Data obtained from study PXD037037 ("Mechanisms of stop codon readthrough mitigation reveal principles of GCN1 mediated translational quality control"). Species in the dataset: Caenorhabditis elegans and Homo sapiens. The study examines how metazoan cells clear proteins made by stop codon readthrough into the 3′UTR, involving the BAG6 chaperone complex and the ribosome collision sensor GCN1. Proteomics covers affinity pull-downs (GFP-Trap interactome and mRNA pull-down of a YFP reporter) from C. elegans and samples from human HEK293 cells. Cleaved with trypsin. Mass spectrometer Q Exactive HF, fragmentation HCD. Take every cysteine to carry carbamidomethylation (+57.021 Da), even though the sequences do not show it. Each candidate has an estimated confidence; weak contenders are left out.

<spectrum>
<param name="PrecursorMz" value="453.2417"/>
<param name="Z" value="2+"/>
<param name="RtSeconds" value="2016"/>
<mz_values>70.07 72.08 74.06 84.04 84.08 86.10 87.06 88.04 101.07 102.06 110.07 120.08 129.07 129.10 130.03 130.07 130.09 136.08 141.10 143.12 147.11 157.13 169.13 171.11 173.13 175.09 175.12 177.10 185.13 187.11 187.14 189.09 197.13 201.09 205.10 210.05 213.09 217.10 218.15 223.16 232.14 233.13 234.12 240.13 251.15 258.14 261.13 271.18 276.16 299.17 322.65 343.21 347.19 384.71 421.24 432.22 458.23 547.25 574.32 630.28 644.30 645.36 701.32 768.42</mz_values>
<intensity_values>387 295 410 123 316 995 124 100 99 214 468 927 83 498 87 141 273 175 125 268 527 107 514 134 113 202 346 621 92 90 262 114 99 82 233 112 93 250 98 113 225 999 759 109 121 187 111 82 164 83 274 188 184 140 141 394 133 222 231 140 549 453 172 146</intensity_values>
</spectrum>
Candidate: M[+15.9949]IAGGLAEK (0.99)
Calculated mass: 904.4688 Da | Bond coverage: 5 of 8 | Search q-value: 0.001 | Neutral mass: 904.469 Da | Residues whose order the peaks leave open: M1-I2, G4-L6
Fragment ions:
imm E-H2O: 84.04
imm K-NH3: 84.08
imm L/I: 86.10
imm E: 102.06
y1-H2O: 129.10
y1-NH3: 130.09
y1: 147.11
b2-CH4SO: 197.13
a2: 233.13
y2-H2O: 258.14
b2: 261.13
y2: 276.16
internal IAGG: 299.17
y3: 347.19
y6: 574.32
y7: 645.36